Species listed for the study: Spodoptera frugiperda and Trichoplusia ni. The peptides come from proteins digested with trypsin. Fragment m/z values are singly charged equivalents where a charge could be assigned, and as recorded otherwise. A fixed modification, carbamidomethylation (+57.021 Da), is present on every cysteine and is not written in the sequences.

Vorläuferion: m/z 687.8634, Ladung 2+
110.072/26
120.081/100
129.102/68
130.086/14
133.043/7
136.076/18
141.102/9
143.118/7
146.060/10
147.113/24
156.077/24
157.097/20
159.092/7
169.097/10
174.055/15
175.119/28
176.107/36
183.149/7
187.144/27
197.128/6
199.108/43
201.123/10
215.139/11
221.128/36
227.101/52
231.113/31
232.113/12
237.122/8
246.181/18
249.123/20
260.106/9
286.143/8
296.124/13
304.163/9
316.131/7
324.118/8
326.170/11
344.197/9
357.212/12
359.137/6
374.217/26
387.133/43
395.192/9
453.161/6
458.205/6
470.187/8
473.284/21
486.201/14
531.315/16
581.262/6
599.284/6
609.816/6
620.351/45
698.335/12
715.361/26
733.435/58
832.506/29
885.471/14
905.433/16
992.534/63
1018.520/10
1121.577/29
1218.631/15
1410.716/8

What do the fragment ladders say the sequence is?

Precursor record: m/z 687.8634 | charge 2+ | neutral mass 1373.712 Da.

Reading from the C-terminal end, the y series starts at water plus a proton (19.018):
y1 175.119: +156.101 = R
y3 374.217: +199.098 = a gap, perhaps A + Q
y4 473.284: +99.067 = V
y5 620.351: +147.067 = F
y6 733.435: +113.084 = L/I
y7 832.506: +99.071 = V
y8 992.534: +160.028 = C(+57.02)
y9 1121.577: +129.043 = E
y10 1218.631: +97.054 = P
Gap from the last y ion to MH+: 156.09 = a gap, perhaps R, or G + V

So far the sequence reads {156.09}PECVLFV{199.098}R, with masses in place of the unread parts. L is written for L/I.

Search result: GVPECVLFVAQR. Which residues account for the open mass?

156.09 Da is GV, whose residues add up to 156.090.
199.098 Da is AQ, whose residues add up to 199.096.
The whole peptide comes to 1373.713 Da, against 1373.712 measured.

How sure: 0.99
What each peak is: immonium F = 120.081, a2 = 129.102, immonium C(cam) = 133.043, b2 = 157.097, y1 = 175.119, internal-VPE = 326.170, y3 = 374.217, internal-PEC = 387.133, y4 = 473.284, internal-VPEC = 486.201, internal-PECVL = 599.284, y10++ = 609.816, y5 = 620.351, y6 = 733.435, y7 = 832.506, y8 = 992.534, y9 = 1121.577, y10 = 1218.631